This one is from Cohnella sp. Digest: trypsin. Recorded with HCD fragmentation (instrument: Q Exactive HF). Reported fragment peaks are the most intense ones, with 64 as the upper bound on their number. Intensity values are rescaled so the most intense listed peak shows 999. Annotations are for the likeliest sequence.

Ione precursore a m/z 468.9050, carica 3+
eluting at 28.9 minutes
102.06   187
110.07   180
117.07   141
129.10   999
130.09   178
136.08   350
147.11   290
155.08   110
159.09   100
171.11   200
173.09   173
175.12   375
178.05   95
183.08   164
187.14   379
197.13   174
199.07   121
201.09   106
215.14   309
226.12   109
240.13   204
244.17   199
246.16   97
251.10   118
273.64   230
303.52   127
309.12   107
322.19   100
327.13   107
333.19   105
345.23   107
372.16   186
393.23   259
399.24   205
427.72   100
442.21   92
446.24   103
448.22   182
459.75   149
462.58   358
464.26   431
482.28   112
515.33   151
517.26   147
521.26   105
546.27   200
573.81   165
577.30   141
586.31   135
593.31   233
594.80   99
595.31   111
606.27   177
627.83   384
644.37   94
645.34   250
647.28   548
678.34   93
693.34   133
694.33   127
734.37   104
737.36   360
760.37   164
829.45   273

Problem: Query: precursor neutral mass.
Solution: M = (m/z − 1.00728) × 3 = 1403.693 Da.

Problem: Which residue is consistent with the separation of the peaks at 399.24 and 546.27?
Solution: The separation is 147.03, consistent with methionine (M) with oxidation at residue mass 147.04.

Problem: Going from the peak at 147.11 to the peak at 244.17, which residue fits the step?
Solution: The gap is 97.06, which matches proline (P), residue mass 97.05.

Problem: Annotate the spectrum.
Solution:
147.11  y1+
244.17  y2+
647.28  y5+
760.37  y6+
399.24  b4+
546.27  b5+
273.64  b5++
645.34  b6+
129.10  y1-H2O+
130.09  y1-NH3+
482.28  b5-CH4SO+
102.06  immonium E

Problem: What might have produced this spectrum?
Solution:
* KGNVM[Oxidation]VIC[Carbamidomethyl]ENPK [secure]

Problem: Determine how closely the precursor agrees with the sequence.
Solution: From the calculated m/z, 468.9040, an error of +2.2 ppm follows.